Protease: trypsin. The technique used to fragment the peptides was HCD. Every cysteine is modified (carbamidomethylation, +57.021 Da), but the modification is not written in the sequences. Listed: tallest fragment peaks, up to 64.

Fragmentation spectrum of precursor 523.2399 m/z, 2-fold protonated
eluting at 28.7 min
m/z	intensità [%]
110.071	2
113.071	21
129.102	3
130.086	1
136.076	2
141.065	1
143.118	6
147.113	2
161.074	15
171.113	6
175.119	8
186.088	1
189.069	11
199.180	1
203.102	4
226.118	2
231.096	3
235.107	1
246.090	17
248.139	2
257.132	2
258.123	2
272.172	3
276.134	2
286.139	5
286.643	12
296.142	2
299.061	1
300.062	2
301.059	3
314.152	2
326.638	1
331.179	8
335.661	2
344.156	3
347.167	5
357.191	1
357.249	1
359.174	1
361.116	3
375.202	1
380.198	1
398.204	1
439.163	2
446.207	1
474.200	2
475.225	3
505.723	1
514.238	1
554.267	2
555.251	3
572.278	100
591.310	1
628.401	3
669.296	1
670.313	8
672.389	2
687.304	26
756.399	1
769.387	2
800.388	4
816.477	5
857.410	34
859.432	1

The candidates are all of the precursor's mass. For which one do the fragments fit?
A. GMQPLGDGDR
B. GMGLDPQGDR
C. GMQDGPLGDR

Choice B, GMGLDPQGDR. b and y ions matched in the spectrum: 4 for A, 13 for B and 4 for C.

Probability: 0.99
Peak labels: 175.119 = y1, 347.167 = y3, 475.225 = y4, 572.278 = y5, 286.643 = y5++, 687.304 = y6, 344.156 = y6++, 800.388 = y7, 857.410 = y8, 189.069 = b2, 246.090 = b3, 359.174 = b4, 474.200 = b5, 554.267 = y5-H2O, 555.251 = y5-NH3, 669.296 = y6-H2O, 161.074 = a2, 331.179 = a4, 446.207 = a5, 514.238 = precursor-H2O++, 143.118 = int GL-CO, 171.113 = int GL, 186.088 = int QG, 226.118 = int PQ, 286.139 = int GLD